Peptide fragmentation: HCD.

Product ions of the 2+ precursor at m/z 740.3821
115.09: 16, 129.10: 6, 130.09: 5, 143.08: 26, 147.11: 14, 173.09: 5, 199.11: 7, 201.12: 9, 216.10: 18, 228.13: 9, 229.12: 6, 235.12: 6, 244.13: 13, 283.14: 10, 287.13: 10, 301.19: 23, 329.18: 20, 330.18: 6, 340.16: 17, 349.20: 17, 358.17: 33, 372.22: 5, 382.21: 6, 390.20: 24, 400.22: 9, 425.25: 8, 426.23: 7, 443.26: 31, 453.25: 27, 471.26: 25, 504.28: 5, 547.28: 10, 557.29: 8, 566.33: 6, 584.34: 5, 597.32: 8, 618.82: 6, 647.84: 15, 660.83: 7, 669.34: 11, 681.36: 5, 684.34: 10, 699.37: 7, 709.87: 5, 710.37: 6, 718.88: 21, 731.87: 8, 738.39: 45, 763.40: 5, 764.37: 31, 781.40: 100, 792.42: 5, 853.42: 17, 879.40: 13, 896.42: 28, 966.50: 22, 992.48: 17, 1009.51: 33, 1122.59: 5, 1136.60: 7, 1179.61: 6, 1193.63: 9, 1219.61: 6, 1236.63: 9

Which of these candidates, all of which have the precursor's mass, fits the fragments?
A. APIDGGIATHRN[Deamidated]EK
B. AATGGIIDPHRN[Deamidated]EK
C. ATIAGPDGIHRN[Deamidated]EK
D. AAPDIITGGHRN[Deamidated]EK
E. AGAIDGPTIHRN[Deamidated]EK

(B)
b and y ions with a match: 3 for A, 17 for B, 4 for C, 5 for D and 3 for E.

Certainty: probable, 95%
Annotation: 781.40 = y6, 358.17 = b5, 1009.51 = y8, 443.26 = a6, 764.37 = y6-NH3, 896.42 = y7, 453.25 = b6-H2O, 143.08 = b2, 471.26 = b6, 329.18 = internal TGGI, 216.10 = internal TGG, 340.16 = b5-H2O, 992.48 = y8-NH3, 115.09 = a2, 147.11 = y1, 244.13 = b3, 879.40 = y7-NH3, 669.34 = y12^2, 283.14 = b4-H2O, 684.34 = y5, 287.13 = internal ATGG, 547.28 = y4, 201.12 = internal ID-CO, 228.13 = internal GGI, 1236.63 = y11, 731.87 = prec-NH3^2, 699.37 = b8, 660.83 = y12-NH3^2, 618.82 = y11^2, 1179.61 = y10, 129.10 = y1-H2O, 566.33 = b7-H2O, 330.18 = a5, 235.12 = internal PH, 1219.61 = y11-NH3, 229.12 = internal ID, 584.34 = b7, 681.36 = b8-H2O, 1122.59 = y9, 173.09 = internal AT, 130.09 = y1-NH3